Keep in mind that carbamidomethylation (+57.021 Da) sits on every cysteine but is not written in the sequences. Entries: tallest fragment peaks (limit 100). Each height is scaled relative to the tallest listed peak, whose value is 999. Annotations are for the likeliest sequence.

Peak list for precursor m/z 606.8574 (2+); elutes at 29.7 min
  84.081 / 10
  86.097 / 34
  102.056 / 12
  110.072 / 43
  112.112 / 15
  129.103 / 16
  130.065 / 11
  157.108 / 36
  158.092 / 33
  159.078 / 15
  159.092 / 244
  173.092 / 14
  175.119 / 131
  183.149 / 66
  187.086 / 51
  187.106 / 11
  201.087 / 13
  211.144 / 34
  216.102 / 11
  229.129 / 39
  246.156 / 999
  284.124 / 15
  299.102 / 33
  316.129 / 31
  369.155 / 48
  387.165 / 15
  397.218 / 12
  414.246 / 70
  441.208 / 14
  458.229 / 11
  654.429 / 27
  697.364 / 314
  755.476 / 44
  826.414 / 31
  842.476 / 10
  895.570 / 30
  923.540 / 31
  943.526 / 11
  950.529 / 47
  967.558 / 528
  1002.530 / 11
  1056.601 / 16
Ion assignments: 175.119 is y1, 246.156 is y2, 458.229 is y4, 842.476 is y8, 943.526 is y9, 1056.601 is y10, 654.429 is b6, 755.476 is b7, 967.558 is b9, 157.108 is y1-H2O, 158.092 is y1-NH3, 229.129 is y2-NH3, 441.208 is y4-NH3, 950.529 is b9-NH3, 284.124 is int PDA, 86.097 is imm(L/I)
Ranking:
1) RLTLAVTPDAR [confident, 99%]
Modifications: none; Calculated monoisotopic mass: 1211.6986 Da; Bonds covered: 7 of 10; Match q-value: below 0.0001; Precursor neutral mass: 1211.700 Da; Order taken from the database: L4-V6, P8-D9

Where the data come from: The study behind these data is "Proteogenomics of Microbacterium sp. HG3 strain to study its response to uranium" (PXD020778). The sample is from Microbacterium sp. The study examines the proteome of Microbacterium sp. HG3 exposed to 10 µM uranyl nitrate compared with unexposed control cultures. Samples were taken 30 min, 4 h and 24 h after exposure, and spectra were searched against a protein database derived from the strain's complete genome. Experimental condition: strain: HG3. The peptides result from digestion with trypsin. The data come from Q Exactive HF.